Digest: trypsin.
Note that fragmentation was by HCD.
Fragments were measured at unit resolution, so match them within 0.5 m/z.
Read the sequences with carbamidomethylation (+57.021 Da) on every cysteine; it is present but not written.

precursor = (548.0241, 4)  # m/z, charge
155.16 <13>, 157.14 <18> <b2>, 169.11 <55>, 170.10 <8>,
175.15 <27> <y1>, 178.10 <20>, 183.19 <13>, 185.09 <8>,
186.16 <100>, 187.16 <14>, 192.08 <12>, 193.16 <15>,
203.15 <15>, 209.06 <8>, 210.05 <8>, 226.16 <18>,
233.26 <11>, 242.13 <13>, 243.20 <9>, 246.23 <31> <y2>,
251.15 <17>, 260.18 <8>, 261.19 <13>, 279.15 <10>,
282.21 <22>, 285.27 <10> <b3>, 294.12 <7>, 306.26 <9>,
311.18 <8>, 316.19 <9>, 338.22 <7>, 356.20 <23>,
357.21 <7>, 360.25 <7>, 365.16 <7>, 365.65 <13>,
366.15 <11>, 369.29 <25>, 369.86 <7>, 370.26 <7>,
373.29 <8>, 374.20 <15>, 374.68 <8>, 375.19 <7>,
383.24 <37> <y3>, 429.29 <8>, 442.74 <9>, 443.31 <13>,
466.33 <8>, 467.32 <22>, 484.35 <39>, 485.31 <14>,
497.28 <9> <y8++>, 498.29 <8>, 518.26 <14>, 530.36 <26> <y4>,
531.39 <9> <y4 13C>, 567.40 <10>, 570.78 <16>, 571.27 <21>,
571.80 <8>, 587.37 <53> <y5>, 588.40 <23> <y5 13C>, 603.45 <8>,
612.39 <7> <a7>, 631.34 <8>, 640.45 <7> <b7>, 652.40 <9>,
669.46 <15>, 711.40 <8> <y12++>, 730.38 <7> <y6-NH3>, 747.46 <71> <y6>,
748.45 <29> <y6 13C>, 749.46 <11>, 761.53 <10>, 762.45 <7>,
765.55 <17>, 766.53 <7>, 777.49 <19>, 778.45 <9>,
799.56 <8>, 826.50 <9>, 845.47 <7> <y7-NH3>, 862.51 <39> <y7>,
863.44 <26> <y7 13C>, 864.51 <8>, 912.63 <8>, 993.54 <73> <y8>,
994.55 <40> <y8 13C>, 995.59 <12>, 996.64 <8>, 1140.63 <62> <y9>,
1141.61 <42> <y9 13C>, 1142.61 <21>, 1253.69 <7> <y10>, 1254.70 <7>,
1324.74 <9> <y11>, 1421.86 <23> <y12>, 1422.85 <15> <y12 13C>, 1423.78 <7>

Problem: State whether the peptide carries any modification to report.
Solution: None to report.

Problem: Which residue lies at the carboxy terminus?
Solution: Arginine (R)

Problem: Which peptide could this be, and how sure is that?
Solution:
- VGKPGSNKPAIFMDCGFHAR (99%)

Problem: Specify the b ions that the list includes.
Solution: b2, b3 and b7.